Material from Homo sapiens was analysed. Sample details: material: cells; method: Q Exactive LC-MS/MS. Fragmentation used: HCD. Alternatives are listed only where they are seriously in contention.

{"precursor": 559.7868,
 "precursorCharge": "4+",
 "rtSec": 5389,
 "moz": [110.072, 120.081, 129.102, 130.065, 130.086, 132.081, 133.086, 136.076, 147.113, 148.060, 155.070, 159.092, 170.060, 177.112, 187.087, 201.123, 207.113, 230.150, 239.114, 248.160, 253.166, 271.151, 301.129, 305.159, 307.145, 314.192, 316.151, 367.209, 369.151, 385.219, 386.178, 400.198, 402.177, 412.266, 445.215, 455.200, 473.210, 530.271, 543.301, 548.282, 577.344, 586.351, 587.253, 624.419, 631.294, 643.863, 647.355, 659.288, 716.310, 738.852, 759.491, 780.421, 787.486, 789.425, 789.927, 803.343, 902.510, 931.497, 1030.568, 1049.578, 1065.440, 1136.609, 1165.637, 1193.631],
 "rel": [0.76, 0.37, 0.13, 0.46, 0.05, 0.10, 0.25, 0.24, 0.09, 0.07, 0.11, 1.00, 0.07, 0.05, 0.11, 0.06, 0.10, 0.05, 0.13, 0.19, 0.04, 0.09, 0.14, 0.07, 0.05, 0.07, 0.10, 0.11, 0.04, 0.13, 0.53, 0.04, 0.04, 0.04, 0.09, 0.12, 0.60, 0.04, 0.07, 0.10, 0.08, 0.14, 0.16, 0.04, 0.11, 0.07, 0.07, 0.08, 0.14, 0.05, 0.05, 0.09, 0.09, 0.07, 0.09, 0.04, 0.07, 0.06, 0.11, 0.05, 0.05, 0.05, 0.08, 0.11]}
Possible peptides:
1) RNDSWGSFDLRAAIVYHTK (confidence 99%)
Chemical formula: C100H150N30O29 | Mass error: -0.2 ppm | Protein's organism: Homo sapiens | Precursor neutral mass: 2235.118 Da
Matched peaks: y1 = 147.113, y2 = 248.160, y3 = 385.219, y4 = 548.282, y5 = 647.355, y8 = 902.510, y10++ = 586.351, y11++ = 643.863, y14++ = 789.425, b2 = 271.151, b3 = 386.178, b4 = 473.210, b5 = 659.288, b6 = 716.310, b7 = 803.343, b7++ = 402.177, b9 = 1065.440, b13++ = 738.852, y1-H2O = 129.102, y1-NH3 = 130.086, y2-H2O = 230.150, y3-H2O = 367.209, y4-H2O = 530.271, y10-H2O++ = 577.344, y14-H2O++ = 780.421, b3-NH3 = 369.151, b4-H2O = 455.200, a4 = 445.215, a5 = 631.294, internal HT = 239.114, internal YH = 301.129, internal VYH = 400.198, internal LRAA = 412.266, imm(H) = 110.072, imm(F) = 120.081, imm(Y) = 136.076, imm(W) = 159.092, y14++ 13C = 789.927